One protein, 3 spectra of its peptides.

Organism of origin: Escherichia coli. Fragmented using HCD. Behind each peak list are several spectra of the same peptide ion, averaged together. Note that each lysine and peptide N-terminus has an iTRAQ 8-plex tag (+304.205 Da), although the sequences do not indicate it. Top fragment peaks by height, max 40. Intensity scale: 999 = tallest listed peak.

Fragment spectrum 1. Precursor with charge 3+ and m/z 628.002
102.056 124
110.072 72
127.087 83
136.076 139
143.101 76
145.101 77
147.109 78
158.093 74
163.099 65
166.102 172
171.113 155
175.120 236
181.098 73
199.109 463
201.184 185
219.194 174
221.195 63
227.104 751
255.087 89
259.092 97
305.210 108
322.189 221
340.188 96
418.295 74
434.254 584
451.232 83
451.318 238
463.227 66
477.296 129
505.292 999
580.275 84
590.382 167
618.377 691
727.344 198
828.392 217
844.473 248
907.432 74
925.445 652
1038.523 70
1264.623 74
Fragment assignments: 175.12 [y1 +R]; 322.19 [y2 +F]; 451.23 [y3 +E]; 580.28 [y4 +E]; 727.34 [y5 +F]; 828.39 [y6 +T]; 925.45 [y7 +P]; 463.23 [y7++]; 1038.52 [y8 +L]; 1264.62 [y10 +PE]; 434.25 [b1 +E]; 505.29 [b2 +A]; 618.38 [b3 +I]; 844.47 [b5 +PE]; 158.09 [y1-NH3]; 907.43 [y7-H2O]; 477.30 [a2]; 590.38 [a3]; 171.11 [int PT-CO]; 181.10 [int PT-H2O]; 199.11 [int PT]; 227.10 [int PE]; 259.09 [int EE]; 340.19 [int IPE]; 102.06 [imm. E]; 305.21 [intact tag]
Proposed sequence: EAIPELPTFEEFR (confident)

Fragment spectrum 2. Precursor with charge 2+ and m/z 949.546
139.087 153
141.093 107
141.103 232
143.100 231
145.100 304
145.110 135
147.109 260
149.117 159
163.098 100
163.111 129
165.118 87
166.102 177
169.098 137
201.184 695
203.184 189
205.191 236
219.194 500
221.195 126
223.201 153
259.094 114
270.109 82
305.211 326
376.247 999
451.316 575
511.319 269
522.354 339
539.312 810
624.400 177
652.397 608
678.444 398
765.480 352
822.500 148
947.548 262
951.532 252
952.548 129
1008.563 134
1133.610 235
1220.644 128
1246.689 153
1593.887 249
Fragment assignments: 451.32 [y1 +K]; 522.35 [y2 +A]; 678.44 [y4 +GV]; 947.55 [y7 +GPD]; 1133.61 [y9 +GE]; 1246.69 [y10 +L]; 376.25 [b1 +A]; 539.31 [b2 +Y]; 652.40 [b3 +I]; 765.48 [b4 +L]; 822.50 [b5 +G]; 1008.56 [b7 +EG]; 1220.64 [b9 +PD]; 511.32 [a2]; 624.40 [a3]; 270.11 [int GPD]; 305.21 [intact tag]
Proposed sequence: AYILGEGPDGVAK (confident)

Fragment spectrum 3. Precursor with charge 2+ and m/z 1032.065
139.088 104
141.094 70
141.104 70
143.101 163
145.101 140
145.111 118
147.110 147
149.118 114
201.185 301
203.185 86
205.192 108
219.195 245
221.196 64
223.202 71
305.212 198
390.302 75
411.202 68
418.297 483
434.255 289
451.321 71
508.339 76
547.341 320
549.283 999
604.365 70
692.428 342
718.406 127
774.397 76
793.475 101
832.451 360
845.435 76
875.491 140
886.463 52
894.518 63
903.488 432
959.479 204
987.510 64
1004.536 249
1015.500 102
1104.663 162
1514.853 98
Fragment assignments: 451.32 [y1 +K]; 508.34 [y2 +G]; 692.43 [y4 +PS]; 793.48 [y5 +T]; 894.52 [y6 +T]; 1104.66 [y8 +PL]; 1514.85 [y12]; 434.26 [b1 +E]; 549.28 [b2 +D]; 774.40 [b4 +PQ]; 845.44 [b5 +A]; 959.48 [b6 +N]; 411.20 [int PQAN]; 305.21 [intact tag]
Proposed sequence: EDPQANPLTTPSGK (confident)

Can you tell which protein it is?
Dimethyl sulfoxide reductase DmsA (dmsA, P18775).

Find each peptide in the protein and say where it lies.
AYILGEGPDGVAK (339-351), EAIPELPTFEEFR (602-614), EDPQANPLTTPSGK (636-649).

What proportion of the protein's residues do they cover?
5% of the sequence (40 out of 814 residues).